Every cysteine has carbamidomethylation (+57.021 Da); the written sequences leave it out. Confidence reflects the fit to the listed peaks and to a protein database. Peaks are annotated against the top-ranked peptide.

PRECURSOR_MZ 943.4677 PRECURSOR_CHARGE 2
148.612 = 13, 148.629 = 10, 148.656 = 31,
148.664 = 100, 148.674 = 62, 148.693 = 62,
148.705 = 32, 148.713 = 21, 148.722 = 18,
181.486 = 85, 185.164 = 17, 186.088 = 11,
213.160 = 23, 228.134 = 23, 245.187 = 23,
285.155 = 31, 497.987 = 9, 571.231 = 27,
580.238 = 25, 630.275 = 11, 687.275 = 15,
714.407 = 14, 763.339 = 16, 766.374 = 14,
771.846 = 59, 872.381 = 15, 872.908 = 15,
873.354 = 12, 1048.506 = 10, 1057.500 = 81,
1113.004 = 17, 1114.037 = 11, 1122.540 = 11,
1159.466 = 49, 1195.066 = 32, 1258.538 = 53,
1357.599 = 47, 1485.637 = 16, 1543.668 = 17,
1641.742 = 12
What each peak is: 771.846 is b14 2+, 1258.538 is b11, 1159.466 is b10, 1357.599 is b12, 285.155 is int. VQG, 571.231 is b10-H2O 2+, 580.238 is b10 2+, 245.187 is y2, 763.339 is b14-NH3 2+, 687.275 is b5, 1641.742 is b15
Best candidate: HYQEEGQGTEVVQGVLL
Reliability: 90%
Modified residues: none
Formula: C82H128N22O29
Monoisotopic mass: 1884.9218 Da
Precursor mass error: -0.5 ppm
Matched intensity: 31%
Cleavages seen: 6 of 16
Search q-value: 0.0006
Protein: Eukaryotic translation initiation factor 3 subunit H (EIF3H, O15372)
Species: Homo sapiens
Observed mass: 1884.921 Da
Order not shown by the fragments: H1-E5, G6-E10, Q13-G14

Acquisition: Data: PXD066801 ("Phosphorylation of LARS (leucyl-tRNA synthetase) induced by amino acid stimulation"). The specimen is from Homo sapiens. Protein digestion was performed with trypsin. The mass spectrometer used for acquisition was Orbitrap Eclipse.